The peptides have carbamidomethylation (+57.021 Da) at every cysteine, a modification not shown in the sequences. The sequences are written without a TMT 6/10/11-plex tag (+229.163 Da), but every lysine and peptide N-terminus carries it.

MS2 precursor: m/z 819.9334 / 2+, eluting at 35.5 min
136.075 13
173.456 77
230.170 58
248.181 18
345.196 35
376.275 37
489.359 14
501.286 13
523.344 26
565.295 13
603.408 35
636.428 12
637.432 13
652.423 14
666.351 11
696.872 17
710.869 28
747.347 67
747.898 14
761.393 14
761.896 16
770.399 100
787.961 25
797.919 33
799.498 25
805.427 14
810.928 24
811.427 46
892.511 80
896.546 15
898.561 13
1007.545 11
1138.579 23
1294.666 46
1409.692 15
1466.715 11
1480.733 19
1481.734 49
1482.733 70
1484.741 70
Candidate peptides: no reliable match
Observed mass: 1637.852 Da

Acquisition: The sample was taken from Homo sapiens. Sample conditions: material: sperm from semen; clinical group: normal. The enzyme used for digestion was trypsin. The instrument in this experiment was Orbitrap Fusion; ions were fragmented by HCD.